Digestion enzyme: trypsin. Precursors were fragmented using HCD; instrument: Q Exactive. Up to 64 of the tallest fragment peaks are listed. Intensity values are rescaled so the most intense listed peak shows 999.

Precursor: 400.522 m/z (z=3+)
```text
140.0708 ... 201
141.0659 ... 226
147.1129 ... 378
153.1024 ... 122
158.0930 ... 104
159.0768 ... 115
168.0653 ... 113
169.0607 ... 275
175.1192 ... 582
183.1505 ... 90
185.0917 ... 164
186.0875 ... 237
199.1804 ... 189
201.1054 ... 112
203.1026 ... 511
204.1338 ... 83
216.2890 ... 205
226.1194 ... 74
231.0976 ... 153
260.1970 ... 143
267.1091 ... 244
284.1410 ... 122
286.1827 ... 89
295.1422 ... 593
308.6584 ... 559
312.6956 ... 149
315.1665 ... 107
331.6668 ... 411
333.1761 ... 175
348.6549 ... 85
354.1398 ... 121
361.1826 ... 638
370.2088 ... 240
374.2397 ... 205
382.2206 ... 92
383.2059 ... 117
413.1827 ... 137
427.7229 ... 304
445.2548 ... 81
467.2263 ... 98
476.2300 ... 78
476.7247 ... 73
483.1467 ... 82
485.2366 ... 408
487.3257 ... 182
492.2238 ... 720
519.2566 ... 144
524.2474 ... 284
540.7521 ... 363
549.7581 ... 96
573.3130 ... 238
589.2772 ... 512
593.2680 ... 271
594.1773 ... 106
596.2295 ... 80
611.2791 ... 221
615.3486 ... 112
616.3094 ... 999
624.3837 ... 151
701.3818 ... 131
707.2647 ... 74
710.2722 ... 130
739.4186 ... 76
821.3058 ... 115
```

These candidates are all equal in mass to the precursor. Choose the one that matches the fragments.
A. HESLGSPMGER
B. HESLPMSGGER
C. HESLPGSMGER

The peptide is HESLGSPMGER (A).

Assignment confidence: 0.99
Peak labels:
y1-NH3	158.0930
y1	175.1192
b2	267.1091
y5(2+)	295.1422
b3	354.1398
y3	361.1826
b4	467.2263
y4	492.2238
b5	524.2474
y5	589.2772
b6-H2O	593.2680
b6	611.2791